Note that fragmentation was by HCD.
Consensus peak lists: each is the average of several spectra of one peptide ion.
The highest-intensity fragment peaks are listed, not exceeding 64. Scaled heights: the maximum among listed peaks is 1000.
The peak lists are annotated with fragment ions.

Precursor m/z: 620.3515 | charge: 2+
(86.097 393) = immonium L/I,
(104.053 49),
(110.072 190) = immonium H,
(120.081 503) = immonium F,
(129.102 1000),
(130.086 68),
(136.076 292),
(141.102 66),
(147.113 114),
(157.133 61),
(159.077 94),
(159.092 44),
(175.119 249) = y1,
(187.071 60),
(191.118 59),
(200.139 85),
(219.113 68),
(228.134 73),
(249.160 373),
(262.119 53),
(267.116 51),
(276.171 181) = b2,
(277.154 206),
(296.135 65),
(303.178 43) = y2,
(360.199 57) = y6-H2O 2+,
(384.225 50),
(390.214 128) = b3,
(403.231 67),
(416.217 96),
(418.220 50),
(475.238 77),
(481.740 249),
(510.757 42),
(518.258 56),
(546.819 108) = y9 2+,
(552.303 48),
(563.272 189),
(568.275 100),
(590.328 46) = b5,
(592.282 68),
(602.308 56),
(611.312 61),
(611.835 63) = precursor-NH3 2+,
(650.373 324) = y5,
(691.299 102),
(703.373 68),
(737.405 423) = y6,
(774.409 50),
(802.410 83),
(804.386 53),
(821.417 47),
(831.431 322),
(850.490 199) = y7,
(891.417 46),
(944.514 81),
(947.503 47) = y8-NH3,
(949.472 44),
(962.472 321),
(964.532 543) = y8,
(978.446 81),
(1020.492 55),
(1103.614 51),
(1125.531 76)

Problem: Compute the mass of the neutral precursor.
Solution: With 1.00728 as the proton mass, (m/z − 1.00728) × 2 = 1238.688 Da.

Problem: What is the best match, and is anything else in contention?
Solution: FKNISPHLQR
Chance of being right: 99%

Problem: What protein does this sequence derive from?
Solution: UPF0227 protein YcfP (ycfP, P0A8E1), residues 163 to 172.

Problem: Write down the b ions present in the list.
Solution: b2, b3 and b5.

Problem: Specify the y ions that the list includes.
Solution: y1, y2, y5, y6, y7, y8 and y9.

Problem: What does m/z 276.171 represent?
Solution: m/z 276.171 corresponds to b2, i.e. the first 2 residues (FK), charge 1+.